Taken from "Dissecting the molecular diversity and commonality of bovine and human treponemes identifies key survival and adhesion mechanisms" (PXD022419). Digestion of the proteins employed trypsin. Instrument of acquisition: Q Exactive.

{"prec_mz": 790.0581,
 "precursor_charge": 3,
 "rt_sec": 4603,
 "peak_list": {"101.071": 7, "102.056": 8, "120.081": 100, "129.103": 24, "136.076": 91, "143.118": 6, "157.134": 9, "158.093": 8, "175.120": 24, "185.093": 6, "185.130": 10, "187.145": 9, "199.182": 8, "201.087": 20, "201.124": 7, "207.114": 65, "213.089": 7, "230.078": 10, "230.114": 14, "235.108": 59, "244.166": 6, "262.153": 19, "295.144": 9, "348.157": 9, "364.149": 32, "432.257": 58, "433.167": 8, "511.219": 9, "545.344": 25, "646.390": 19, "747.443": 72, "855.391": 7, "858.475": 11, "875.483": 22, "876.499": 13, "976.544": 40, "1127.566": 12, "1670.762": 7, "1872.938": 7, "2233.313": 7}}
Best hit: YAEFFSFGTNDLTQTTLGLSR
Confidence: 99%
Share of listed intensity explained: 83%
Bonds covered: 11 of 20
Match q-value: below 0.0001
From protein: Pyruvate, phosphate dikinase (HMPREF9195_01616, A0AA87NSD1)
Neutral mass: 2367.152 Da
Ion assignments: immonium F = 120.081, immonium Y = 136.076, y7 = 747.443, a2 = 207.114, b2 = 235.108, y4 = 432.257, y9 = 976.544, b3 = 364.149, y5 = 545.344, y1 = 175.120, y8 = 875.483, internal AE = 201.087, y6 = 646.390, y2 = 262.153, internal TQ = 230.114, y8-NH3 = 858.475, internal ND = 230.078, internal FF = 295.144, b4 = 511.219, internal AEF = 348.157, y1-NH3 = 158.093, immonium E = 102.056, internal LS = 201.124, immonium Q = 101.071